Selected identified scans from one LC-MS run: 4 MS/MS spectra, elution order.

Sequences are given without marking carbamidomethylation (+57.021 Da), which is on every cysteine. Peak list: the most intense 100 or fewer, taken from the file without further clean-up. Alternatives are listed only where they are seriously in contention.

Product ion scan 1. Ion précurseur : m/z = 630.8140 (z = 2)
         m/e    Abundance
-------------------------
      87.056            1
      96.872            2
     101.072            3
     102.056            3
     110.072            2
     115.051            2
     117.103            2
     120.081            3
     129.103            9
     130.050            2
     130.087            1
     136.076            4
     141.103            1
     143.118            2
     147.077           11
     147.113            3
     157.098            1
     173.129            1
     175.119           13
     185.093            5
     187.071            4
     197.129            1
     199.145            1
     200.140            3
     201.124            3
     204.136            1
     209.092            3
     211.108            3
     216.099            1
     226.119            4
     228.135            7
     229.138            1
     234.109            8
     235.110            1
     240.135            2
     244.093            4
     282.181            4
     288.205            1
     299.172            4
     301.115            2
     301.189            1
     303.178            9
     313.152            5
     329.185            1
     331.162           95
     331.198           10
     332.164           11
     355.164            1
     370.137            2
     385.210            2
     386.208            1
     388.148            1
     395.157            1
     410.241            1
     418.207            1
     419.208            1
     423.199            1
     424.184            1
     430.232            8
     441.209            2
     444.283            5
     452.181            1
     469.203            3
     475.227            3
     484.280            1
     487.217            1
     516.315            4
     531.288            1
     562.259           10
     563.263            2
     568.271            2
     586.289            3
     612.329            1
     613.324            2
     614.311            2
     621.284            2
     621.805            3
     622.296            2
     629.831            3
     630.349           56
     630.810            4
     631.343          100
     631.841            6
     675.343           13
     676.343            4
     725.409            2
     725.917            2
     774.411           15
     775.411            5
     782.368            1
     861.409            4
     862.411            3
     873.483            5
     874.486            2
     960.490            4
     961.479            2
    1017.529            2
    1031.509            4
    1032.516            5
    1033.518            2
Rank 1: GGEGSVVLSGDQR - 99%
Chemical formula: C50H85N17O21
Explained intensity: 21%
Bond coverage: 11 of 12
Neutral mass: 1259.613 Da
Peaks accounted for: 87.056: a2, 101.072: immonium Q, 102.056: immonium E, 115.051: b2, 175.119: y1, 216.099: a3, 244.093: b3, 301.115: b4, 303.178: y2, 370.137: b5-H2O, 388.148: b5, 418.207: y3, 469.203: b6-H2O, 475.227: y4, 487.217: b6, 562.259: y5, 563.263: y5 isotope, 568.271: b7-H2O, 586.289: b7, 621.805: p-H2O++, 622.296: p-NH3++, 630.810: p++, 675.343: y6, 676.343: y6 isotope, 774.411: y7, 775.411: y7 isotope, 873.483: y8, 874.486: y8 isotope, 1017.529: y10

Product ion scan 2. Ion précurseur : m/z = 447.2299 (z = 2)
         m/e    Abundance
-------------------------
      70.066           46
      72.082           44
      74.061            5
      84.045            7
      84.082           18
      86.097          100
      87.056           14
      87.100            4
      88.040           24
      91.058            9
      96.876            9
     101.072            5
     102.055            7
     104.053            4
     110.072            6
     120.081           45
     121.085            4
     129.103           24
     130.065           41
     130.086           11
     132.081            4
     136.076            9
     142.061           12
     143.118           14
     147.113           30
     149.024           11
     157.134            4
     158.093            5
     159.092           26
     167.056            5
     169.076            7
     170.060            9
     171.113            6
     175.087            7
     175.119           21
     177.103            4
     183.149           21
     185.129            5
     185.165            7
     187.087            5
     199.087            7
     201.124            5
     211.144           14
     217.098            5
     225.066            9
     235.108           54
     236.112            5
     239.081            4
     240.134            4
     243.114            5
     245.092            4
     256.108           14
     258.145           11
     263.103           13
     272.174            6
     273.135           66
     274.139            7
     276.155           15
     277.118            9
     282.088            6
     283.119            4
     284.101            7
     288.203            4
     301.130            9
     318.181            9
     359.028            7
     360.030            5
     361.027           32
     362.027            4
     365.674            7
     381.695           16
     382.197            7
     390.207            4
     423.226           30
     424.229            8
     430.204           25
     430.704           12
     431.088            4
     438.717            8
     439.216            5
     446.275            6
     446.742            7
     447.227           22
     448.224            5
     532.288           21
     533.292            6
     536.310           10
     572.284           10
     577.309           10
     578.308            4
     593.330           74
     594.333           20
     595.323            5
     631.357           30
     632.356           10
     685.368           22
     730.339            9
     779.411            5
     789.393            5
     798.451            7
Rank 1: NWGIFEK - 99%
Chemical formula: C43H60N10O11
Explained intensity: 45%
Bond coverage: 6 of 6
Neutral mass: 892.445 Da
Peaks accounted for: 84.045: immonium E-H2O, 84.082: immonium K-NH3, 86.097: immonium L/I, 87.056: a1, 87.100: immonium L/I isotope, 102.055: immonium E, 120.081: immonium F, 121.085: immonium F isotope, 129.103: y1-H2O, 130.086: y1-NH3, 147.113: y1, 159.092: immonium W, 258.145: y2-H2O, 273.135: a2, 274.139: a2 isotope, 276.155: y2, 283.119: b2-H2O, 284.101: b2-NH3, 301.130: b2, 318.181: int(GIF), 381.695: y6-NH3++, 382.197: y6-NH3++ isotope, 390.207: y6++, 423.226: y3, 424.229: y3 isotope, 438.717: p-NH3++, 439.216: p-NH3++ isotope, 447.227: p++, 536.310: y4, 593.330: y5, 594.333: y5 isotope, 779.411: y6

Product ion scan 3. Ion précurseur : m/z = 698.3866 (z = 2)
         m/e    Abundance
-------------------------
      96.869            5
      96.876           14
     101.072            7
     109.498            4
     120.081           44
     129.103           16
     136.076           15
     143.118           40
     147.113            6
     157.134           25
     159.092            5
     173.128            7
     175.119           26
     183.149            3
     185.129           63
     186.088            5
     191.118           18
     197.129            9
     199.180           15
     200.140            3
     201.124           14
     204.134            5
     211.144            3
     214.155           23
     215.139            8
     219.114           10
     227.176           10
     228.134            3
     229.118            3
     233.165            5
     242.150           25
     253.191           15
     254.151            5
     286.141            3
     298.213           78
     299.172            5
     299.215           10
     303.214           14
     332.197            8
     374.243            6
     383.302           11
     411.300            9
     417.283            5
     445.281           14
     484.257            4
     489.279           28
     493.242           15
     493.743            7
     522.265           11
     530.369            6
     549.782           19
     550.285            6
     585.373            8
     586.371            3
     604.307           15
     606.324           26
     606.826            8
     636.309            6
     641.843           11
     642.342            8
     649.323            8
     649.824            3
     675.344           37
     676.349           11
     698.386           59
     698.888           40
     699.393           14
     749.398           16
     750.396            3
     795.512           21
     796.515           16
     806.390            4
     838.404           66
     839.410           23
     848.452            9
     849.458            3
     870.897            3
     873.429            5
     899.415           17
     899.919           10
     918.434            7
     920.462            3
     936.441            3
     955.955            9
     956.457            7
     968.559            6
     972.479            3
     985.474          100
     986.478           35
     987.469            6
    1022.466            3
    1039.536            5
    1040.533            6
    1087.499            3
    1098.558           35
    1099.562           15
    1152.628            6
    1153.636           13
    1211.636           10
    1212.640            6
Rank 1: LALLFYADGEKR - 99%
Chemical formula: C65H102N16O18
Explained intensity: 64%
Bond coverage: 10 of 11
Neutral mass: 1394.759 Da
Peaks accounted for: 120.081: immonium F, 136.076: immonium Y, 157.134: a2, 175.119: y1, 185.129: b2, 199.180: int(LL-CO), 227.176: int(LL), 298.213: b3, 299.215: b3 isotope, 303.214: y2, 374.243: int(LLF), 383.302: a4, 411.300: b4, 445.281: int(ALLF), 489.279: y4, 493.242: y8++, 493.743: y8++ isotope, 549.782: y9++, 550.285: y9++ isotope, 604.307: y5, 606.324: y10++, 606.826: y10++ isotope, 641.843: y11++, 642.342: y11++ isotope, 675.344: y6, 676.349: y6 isotope, 698.386: p++, 698.888: p++ isotope, 699.393: p++ 2nd isotope, 838.404: y7, 839.410: y7 isotope, 985.474: y8, 986.478: y8 isotope, 1098.558: y9, 1099.562: y9 isotope, 1211.636: y10, 1212.640: y10 isotope

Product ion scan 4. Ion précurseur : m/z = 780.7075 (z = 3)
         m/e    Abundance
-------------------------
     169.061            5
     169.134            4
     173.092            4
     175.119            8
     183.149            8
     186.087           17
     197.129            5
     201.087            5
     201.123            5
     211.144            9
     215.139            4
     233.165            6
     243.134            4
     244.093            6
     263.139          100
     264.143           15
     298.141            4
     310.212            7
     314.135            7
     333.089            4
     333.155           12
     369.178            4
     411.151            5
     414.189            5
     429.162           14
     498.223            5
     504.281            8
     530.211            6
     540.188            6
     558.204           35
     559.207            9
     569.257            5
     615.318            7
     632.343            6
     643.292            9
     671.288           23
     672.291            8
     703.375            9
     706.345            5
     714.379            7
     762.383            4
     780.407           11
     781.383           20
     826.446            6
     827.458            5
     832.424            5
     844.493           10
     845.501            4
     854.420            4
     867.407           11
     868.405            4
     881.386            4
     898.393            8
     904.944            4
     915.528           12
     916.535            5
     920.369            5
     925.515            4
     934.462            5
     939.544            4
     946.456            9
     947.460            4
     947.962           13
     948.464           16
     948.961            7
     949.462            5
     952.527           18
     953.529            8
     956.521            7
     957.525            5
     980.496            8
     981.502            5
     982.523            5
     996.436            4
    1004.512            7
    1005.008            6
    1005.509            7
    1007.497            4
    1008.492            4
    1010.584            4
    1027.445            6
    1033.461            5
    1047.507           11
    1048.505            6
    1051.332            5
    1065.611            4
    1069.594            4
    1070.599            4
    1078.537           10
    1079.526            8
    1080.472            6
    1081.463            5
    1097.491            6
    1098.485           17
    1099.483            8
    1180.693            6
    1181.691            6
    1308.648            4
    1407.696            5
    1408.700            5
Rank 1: AEPEAASWNAAPLVPDTDEIPF - 90%
Chemical formula: C106H154N24O36
Explained intensity: 35%
Bond coverage: 8 of 21
Neutral mass: 2339.101 Da
Peaks accounted for: 173.092: a2, 201.087: b2, 263.139: y2, 264.143: y2 isotope, 298.141: b3, 310.212: int(PLV), 314.135: int(PDT), 369.178: int(PEAA), 429.162: int(PDTD), 498.223: b5, 558.204: int(PDTDE), 559.207: int(PDTDE) isotope, 569.257: b6, 671.288: int(PDTDEI), 672.291: int(PDTDEI) isotope, 1027.445: b10, 1080.472: b11-H2O, 1098.485: b11, 1099.483: b11 isotope, 1407.696: b14, 1408.700: b14 isotope

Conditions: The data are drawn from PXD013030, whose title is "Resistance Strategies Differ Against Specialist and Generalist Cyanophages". Sample details: organism: Synechococcus; treatment: cyanophage infection. Enzymatic digestion was performed using trypsin. Which instrument and fragmentation? Q Exactive and HCD.